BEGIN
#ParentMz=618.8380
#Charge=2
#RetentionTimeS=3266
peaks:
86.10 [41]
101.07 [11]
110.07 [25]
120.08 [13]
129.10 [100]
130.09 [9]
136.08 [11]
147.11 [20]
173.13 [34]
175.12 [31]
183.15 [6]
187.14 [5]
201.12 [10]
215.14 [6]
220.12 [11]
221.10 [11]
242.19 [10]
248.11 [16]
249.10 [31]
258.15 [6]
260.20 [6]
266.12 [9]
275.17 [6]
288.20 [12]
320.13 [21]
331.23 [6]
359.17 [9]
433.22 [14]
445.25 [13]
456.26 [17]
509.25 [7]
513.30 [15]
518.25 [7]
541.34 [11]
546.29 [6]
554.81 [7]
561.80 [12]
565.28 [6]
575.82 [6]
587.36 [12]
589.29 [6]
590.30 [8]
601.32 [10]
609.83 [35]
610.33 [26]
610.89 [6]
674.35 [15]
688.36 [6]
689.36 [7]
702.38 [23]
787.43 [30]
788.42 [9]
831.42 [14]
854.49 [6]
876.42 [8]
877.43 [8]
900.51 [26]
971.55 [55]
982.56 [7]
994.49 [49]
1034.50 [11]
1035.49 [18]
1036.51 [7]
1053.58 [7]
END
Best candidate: QHALLQEELR (prob. 99%)
PTMs: none
Mass error: -0.6 ppm
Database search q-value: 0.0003
Species: Homo sapiens
Neutral mass: 1235.661 Da
Order taken from the database: none
Assigned peaks: {"971.55": "y8", "86.10": "immonium L/I", "609.83": "prec-H2O^2", "175.12": "y1", "249.10": "b2-NH3", "787.43": "y6", "900.51": "y7", "610.33": "prec-NH3^2", "110.07": "immonium H", "320.13": "b3-NH3", "248.11": "b2-H2O", "674.35": "y5", "433.22": "b4-NH3", "288.20": "y2", "101.07": "a1", "266.12": "b2", "554.81": "y9^2", "546.29": "y4"}

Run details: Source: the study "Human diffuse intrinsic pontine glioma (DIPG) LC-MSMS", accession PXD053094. Origin (species): Homo sapiens. Recorded for this sample: material: anti-Flag immunoprecipitate from whole-cell lysate; extract: Flag affinity pull-down, SDS-PAGE gel bands. Protease for the digest: trypsin. Spectra from Q Exactive HF, fragmentation method HCD.